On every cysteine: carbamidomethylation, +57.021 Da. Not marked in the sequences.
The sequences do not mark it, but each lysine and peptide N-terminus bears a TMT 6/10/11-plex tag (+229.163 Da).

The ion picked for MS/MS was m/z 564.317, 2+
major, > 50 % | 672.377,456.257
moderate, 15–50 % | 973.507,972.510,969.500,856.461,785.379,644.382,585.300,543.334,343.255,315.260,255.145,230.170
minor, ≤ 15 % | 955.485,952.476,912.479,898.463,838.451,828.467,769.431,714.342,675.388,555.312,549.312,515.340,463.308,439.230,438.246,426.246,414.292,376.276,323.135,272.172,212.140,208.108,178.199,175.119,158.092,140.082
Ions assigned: 158.092 -> y1-NH3, 175.119 -> y1, 230.170 -> intact tag, 255.145 -> y2-NH3, 272.172 -> y2, 315.260 -> a1, 343.255 -> b1, 414.292 -> b2, 438.246 -> y4-H2O, 439.230 -> y4-NH3, 456.257 -> y4, 515.340 -> a3, 543.334 -> b3, 555.312 -> precursor-H2O^2, 585.300 -> y5, 644.382 -> a4, 672.377 -> b4, 714.342 -> y6, 769.431 -> b5, 785.379 -> y7, 828.467 -> a6, 838.451 -> b6-H2O, 856.461 -> b6
Likeliest peptide: IAEEPSPR - 0.99
Modifications: only the fixed ones | Molecular formula: C46[13C]4H83N12[15N]O16 | Theoretical neutral mass: 1126.6185 Da | Matched intensity: 72% | Bonds covered: 7 of 7 | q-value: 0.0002 | Protein: SH3 domain-binding protein 2 (Sh3bp2, Q06649) | Residues: 361-368 | Order not fixed by the main ion series: none

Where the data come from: The origin of the sample is Mus musculus. Conditions of this sample: run type: fraction series; material: liver; genotype: Hlcs floxed; time: 24 h fasted; tmt mix: eGFP-injected control and iCre-injected Hlcs liver knockout; fraction: 6. Cleavage enzyme: trypsin. Instrument used: Orbitrap Fusion Lumos. Fragmentation used: HCD.